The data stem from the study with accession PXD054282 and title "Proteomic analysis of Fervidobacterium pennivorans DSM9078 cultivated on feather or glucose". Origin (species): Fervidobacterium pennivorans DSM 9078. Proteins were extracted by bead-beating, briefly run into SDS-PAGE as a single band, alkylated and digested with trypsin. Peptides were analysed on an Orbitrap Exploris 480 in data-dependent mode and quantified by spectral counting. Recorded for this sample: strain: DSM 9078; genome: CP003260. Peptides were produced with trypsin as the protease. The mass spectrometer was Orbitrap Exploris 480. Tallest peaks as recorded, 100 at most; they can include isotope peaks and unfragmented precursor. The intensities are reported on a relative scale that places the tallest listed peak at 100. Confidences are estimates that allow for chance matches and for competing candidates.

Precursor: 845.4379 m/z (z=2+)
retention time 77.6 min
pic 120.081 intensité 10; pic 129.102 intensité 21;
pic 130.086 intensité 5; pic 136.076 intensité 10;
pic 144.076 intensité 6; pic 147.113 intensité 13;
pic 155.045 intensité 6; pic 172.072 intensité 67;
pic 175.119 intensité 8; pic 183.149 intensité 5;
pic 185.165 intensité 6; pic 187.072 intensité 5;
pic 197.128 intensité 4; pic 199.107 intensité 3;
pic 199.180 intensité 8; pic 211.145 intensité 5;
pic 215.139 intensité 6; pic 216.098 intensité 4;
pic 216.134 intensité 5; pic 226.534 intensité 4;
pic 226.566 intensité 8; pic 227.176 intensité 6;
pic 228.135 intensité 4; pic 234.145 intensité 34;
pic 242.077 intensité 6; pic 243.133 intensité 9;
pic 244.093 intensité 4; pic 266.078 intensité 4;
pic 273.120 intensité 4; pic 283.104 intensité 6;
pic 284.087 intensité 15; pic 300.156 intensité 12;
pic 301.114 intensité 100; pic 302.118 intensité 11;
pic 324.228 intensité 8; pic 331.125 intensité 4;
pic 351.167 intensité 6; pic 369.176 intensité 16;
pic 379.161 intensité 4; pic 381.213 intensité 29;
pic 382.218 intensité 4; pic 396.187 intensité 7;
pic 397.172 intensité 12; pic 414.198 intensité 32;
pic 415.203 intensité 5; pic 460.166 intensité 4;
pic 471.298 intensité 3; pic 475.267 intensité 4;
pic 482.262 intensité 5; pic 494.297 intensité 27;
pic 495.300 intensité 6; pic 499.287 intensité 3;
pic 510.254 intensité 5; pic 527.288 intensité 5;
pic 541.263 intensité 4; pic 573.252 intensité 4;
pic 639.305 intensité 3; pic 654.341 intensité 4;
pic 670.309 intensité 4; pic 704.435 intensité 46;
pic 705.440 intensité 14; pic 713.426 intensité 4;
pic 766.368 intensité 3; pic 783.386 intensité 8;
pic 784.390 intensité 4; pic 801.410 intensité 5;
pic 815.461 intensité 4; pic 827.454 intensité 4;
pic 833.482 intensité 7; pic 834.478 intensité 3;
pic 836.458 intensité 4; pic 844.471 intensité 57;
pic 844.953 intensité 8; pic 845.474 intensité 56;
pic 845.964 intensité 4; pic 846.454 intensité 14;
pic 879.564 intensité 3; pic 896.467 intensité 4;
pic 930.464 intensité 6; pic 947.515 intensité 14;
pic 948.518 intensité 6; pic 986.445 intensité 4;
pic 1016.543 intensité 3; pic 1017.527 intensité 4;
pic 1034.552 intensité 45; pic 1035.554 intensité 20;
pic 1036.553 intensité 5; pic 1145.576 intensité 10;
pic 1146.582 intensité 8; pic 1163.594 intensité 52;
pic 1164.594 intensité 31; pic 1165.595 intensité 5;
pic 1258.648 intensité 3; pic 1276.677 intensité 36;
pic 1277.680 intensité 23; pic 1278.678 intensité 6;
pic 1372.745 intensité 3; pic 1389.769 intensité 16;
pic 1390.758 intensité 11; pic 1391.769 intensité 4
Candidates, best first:
1. NGELLESNEPILFSK: secure, 99%
Modifications: none
Molecular formula: C75H120N18O26
Calculated monoisotopic mass: 1688.8621 Da
Share of listed intensity explained: 74%
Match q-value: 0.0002
From protein: ATPase component of ABC transporters with duplicated ATPase domain (Ferpe_1307, H9UCZ1)
Residues whose order the peaks leave open: N1-G2, P10-I11
Peak labels: 147.113 [y1+]; 234.145 [y2+]; 381.213 [y3+]; 494.297 [y4+]; 704.435 [y6+]; 833.482 [y7+]; 947.515 [y8+]; 1034.552 [y9+]; 1163.594 [y10+]; 1276.677 [y11+]; 1389.769 [y12+]; 172.072 [b2+]; 301.114 [b3+]; 414.198 [b4+]; 527.288 [b5+]; 986.445 [b9+]; 129.102 [y1-H2O+]; 130.086 [y1-NH3+]; 216.134 [y2-H2O+]; 815.461 [y7-H2O+]; 1016.543 [y9-H2O+]; 1017.527 [y9-NH3+]; 1145.576 [y10-H2O+]; 1372.745 [y12-NH3+]; 155.045 [b2-NH3+]; 283.104 [b3-H2O+]; 284.087 [b3-NH3+]; 396.187 [b4-H2O+]; 397.172 [b4-NH3+]; 510.254 [b5-NH3+]; 144.076 [a2+]; 273.120 [a3+]; 499.287 [a5+]; 183.149 [int. PI-CO]; 187.072 [int. GE]; 199.180 [int. LL-CO]; 211.145 [int. PI]; 215.139 [int. EL-CO]; 216.098 [int. NE-CO]; 227.176 [int. LL]; 243.133 [int. EL]; 244.093 [int. NE]; 300.156 [int. GEL]; 324.228 [int. PIL]; 331.125 [int. ESN]; 460.166 [int. ESNE]; 471.298 [int. PILF]; 120.081 [Imm-F]; 302.118 [b3+ isotope]; 382.218 [y3+ isotope]; 415.203 [b4+ isotope]; 495.300 [y4+ isotope]; 705.440 [y6+ isotope]; 834.478 [y7+ isotope]; 948.518 [y8+ isotope]; 1035.554 [y9+ isotope]; 1036.553 [y9+ 2nd isotope]; 1146.582 [y10-H2O+ isotope]; 1164.594 [y10+ isotope]; 1165.595 [y10+ 2nd isotope]; 1277.680 [y11+ isotope]; 1278.678 [y11+ 2nd isotope]